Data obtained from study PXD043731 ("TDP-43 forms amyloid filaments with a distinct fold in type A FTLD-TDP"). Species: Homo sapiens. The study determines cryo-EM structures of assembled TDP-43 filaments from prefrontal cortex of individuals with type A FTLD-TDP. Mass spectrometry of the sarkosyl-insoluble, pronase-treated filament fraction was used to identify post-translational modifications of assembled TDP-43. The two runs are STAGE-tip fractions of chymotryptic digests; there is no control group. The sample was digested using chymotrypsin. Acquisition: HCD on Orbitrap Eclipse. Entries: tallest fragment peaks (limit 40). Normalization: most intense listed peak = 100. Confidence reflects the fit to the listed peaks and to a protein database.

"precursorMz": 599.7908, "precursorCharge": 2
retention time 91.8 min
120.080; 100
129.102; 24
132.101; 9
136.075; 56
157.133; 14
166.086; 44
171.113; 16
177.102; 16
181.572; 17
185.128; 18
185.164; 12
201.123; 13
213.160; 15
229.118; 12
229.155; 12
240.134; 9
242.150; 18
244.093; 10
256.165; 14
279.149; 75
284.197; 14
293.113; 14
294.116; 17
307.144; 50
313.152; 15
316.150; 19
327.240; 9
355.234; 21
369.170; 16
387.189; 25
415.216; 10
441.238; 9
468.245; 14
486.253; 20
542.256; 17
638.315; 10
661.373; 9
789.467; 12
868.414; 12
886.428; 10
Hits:
  QAVDQISSGFF (confidence 0.85)
Error: +0.4 ppm
Matched intensity: 25%
Protein: Glycogen phosphorylase, brain form (PYGB, P11216)
Organism: Homo sapiens
Observed mass: 1197.567 Da
Cleavage: one end was not made by the enzyme
Annotated peaks:
F immonium: 120.080
y1: 166.086
y2: 313.152
b5: 542.256
b6-NH3: 638.315
b9-H2O: 868.414
b9: 886.428